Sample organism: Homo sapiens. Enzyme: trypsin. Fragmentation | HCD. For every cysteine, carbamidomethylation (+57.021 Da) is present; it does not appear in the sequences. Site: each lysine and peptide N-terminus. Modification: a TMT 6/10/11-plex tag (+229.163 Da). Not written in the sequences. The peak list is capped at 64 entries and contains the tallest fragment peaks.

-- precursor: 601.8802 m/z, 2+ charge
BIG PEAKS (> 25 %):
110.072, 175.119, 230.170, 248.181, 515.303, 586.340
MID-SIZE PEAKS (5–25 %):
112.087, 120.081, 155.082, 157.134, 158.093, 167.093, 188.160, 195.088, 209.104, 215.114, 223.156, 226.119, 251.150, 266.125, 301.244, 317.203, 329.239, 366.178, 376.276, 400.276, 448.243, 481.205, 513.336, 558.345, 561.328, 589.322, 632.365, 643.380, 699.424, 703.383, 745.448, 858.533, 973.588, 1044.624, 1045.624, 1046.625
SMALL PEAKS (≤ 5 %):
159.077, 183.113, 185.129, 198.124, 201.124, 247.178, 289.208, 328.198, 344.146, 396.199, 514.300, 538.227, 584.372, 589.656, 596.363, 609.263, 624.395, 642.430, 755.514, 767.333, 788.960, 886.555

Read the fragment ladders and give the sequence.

With a charge of 2+, the precursor at m/z 601.8802 amounts to 1201.746 Da as a neutral molecule.

y ions read from the C-terminal end; the starting point is water plus a proton (19.018):
y1 175.119: +156.101 = R
y? 642.430: +467.311 = a stretch that the mass alone does not identify
y? 755.514: +113.084 = L/I
y? 886.555: +131.041 = M
Last y -> MH+ (whole peptide): 316.20 = S with the terminal +229.16

The b ions, taken from the N-terminus, build up from a proton (1.007):
b1 317.203: +316.196 = S with the terminal +229.16
b2 448.243: +131.040 = M
b3 561.328: +113.085 = L/I
b4 632.365: +71.037 = A
b5 745.448: +113.083 = L/I
b6 858.533: +113.085 = L/I
How far from the last b ion to MH+ minus water? 326.21 = a stretch that the mass alone does not identify

Joining the ladders at b 858.533 and y 175.119: 170.11 = a mass that would fit A + V, or G + L/I

Reading, N- to C-terminus: SMLALL[170.11]R (unresolved stretches are given as masses). I and L are not distinguished.

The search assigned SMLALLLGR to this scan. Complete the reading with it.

- LG: calculated 170.106, observed 170.11
Calculated mass 1201.742 Da; observed 1201.746 Da.

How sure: 0.99
Peaks accounted for:
* 112.087 = imm(R-NH3)
* 158.093 = y1-NH3
* 175.119 = y1
* 215.114 = y2-NH3
* 230.170 = intact tag
* 289.208 = a1
* 317.203 = b1
* 328.198 = y3-NH3
* 448.243 = b2
* 561.328 = b3
* 632.365 = b4
* 642.430 = y6
* 745.448 = b5
* 755.514 = y7
* 858.533 = b6
* 886.555 = y8